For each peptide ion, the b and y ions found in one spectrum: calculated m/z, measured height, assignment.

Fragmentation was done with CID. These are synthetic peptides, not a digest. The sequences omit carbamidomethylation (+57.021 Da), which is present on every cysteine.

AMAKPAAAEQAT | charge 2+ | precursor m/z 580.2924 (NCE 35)
191.103 <30> y2,
203.085 <20> b2,
274.122 <30> b3,
319.161 <40> y3,
402.217 <80> b4,
421.215 <90> b9++,
443.735 <20> y9++,
448.204 <60> y4,
479.254 <80> y10++,
485.245 <490> b10++,
499.270 <60> b5,
519.241 <110> y5,
520.763 <999> b11++,
544.774 <70> y11++,
570.307 <190> b6,
590.278 <10> y6,
641.344 <150> b7,
661.315 <20> y7,
712.381 <180> b8,
758.368 <130> y8,
841.424 <200> b9,
886.463 <50> y9,
957.500 <60> y10,
969.482 <180> b10,
1040.519 <30> b11

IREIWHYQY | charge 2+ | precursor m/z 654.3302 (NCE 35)
270.192 <20> b2,
310.140 <60> y2,
399.235 <30> b3,
418.232 <240> b6++,
455.216 <130> y6++,
473.203 <320> y3,
499.764 <310> b7++,
512.319 <130> b4,
563.793 <999> b8++,
597.788 <40> y8++,
610.262 <240> y4,
698.398 <250> b5,
796.341 <90> y5,
835.457 <480> b6,
909.425 <10> y6,
998.521 <390> b7,
1038.468 <30> y7,
1126.579 <20> b8

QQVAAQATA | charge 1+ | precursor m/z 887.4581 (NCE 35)
356.193 <27> b3,
390.198 <67> y4,
427.230 <80> b4,
461.235 <40> y5,
498.267 <213> b5,
532.273 <93> y6,
626.326 <386> b6,
631.341 <173> y7,
697.363 <786> b7,
798.410 <999> b8

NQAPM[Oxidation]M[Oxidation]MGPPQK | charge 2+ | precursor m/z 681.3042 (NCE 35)
243.109 <210> b2,
314.146 <230> b3,
372.224 <10> y3,
469.277 <240> y4,
524.735 <330> y9++,
526.298 <160> y5,
560.253 <400> y10++,
624.283 <50> y11++,
657.339 <50> y6,
705.269 <20> b6,
804.374 <30> y7,
836.310 <60> b7,
893.331 <100> b8,
951.410 <20> y8,
1048.462 <999> y9,
1119.500 <420> y10,
1215.495 <30> b11

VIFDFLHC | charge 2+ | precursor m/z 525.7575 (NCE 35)
213.160 <240> b2,
316.107 <80> y2,
360.228 <40> b3,
419.681 <60> y6++,
429.191 <350> y3,
436.737 <20> b7++,
475.255 <50> b4,
476.223 <30> y7++,
576.260 <50> y4,
622.324 <170> b5,
691.287 <90> y5,
735.408 <50> b6,
838.355 <999> y6,
872.466 <30> b7

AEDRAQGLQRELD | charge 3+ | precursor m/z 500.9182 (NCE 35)
201.087 <80> b2,
247.129 <50> y2,
272.130 <10> b5++,
330.669 <60> y5++,
336.159 <60> b6++,
364.670 <20> b7++,
376.171 <10> y3,
387.211 <80> y6++,
415.722 <110> y7++,
421.212 <190> b8++,
472.215 <110> b4,
479.751 <110> y8++,
485.241 <100> b9++,
515.270 <10> y9++,
532.273 <160> y4,
543.252 <30> b5,
563.292 <70> b10++,
593.320 <50> y10++,
627.813 <280> b11++,
650.834 <440> y11++,
660.331 <450> y5,
671.311 <80> b6,
684.355 <999> b12++,
715.355 <90> y12++,
728.332 <70> b7,
773.415 <40> y6,
830.437 <140> y7,
841.416 <20> b8

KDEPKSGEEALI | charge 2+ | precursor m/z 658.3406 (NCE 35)
244.129 <30> b2,
245.186 <20> y2,
371.690 <10> b7++,
373.172 <150> b3,
470.225 <30> b4,
472.258 <20> y9++,
500.733 <60> b9++,
536.780 <150> y10++,
574.308 <120> y5,
592.793 <999> b11++,
594.293 <50> y11++,
598.320 <90> b5,
631.330 <40> y6,
685.352 <10> b6,
718.362 <20> y7,
742.373 <10> b7,
846.457 <20> y8,
871.416 <50> b8,
943.509 <180> y9,
1000.458 <60> b9,
1071.495 <120> b10,
1072.552 <90> y10,
1184.579 <20> b11,
1187.579 <100> y11

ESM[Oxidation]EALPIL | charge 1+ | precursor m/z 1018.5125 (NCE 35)
342.239 <30> y3,
364.117 <20> b3,
455.323 <60> y4,
564.197 <70> b5,
677.281 <999> b6,
774.334 <40> b7,
887.418 <360> b8